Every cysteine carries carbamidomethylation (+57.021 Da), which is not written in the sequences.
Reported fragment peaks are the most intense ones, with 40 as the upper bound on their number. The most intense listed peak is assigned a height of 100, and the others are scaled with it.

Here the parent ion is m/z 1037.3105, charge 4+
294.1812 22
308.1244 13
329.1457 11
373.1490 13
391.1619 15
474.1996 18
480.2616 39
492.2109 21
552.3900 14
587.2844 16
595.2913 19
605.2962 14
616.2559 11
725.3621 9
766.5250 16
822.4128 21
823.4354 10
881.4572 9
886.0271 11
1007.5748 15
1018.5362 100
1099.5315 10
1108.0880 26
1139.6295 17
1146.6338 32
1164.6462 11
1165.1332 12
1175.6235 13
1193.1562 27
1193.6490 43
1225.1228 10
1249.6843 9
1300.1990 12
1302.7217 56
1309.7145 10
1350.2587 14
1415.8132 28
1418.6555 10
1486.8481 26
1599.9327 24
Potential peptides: {"YGSTTIDEEPKKVVTLGLSDQDAVLALGVKPVGAVDWFK": "fairly confident, 90%"}
PTMs: none; Molecular formula: C189H301N45O59; Monoisotopic mass: 4145.1936 Da; Cleavages seen: 16 of 38; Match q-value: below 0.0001
Fragment ions: 294.18 is y2 +FK, 480.26 is y3 +W, 595.29 is y4 +D, 822.41 is y7 +GAV, 1018.54 is y9 +PV, 1146.63 is y10 +K, 1302.72 is y12 +GV, 1415.81 is y13 +L, 1486.85 is y14 +A, 1599.93 is y15 +L, 1108.09 is y21²⁺, 1164.65 is y22²⁺ +L, 1193.16 is y23²⁺ +G, 1249.68 is y24²⁺ +L, 1300.20 is y25²⁺ +T, 308.12 is b3 +YGS, 881.46 is b16²⁺, 391.16 is b4-H2O, 492.21 is b5-H2O, 605.30 is b6-H2O, 552.39 is internal PKKVV, 1193.65 is y23²⁺ iso1

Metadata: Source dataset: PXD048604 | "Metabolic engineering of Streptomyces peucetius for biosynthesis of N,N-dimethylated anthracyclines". The sample comes from Streptomyces peucetius subsp. caesius. The proteins had been digested by trypsin. Note that the data were acquired on Q Exactive HF with HCD fragmentation.